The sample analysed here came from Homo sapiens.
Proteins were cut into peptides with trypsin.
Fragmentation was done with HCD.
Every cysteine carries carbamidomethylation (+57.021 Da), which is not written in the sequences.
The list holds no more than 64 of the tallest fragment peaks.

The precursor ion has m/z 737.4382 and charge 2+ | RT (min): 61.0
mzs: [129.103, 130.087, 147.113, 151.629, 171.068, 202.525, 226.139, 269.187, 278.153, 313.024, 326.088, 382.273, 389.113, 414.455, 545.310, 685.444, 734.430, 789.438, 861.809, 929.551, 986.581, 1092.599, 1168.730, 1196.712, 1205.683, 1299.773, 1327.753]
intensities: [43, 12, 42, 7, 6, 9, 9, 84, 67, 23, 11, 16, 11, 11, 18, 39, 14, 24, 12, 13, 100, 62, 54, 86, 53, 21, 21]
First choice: (ac)-LILFRPFGPIMK, 0.99
Formula: C73H116N16O14S
Calculated monoisotopic mass: 1472.8578 Da
Protein match: Chondroitin sulfate N-acetylgalactosaminyltransferase 1 (CSGALNACT1, Q8TDX6)
Taxon: Homo sapiens
Annotation: [(129.103, "y1-H2O"), (130.087, "y1-NH3"), (147.113, "y1"), (269.187, "b2"), (278.153, "y2"), (382.273, "b3"), (545.310, "y5"), (685.444, "b5"), (789.438, "y7"), (929.551, "b7"), (986.581, "b8"), (1092.599, "y9"), (1168.730, "a10"), (1196.712, "b10"), (1205.683, "y10"), (1327.753, "b11")]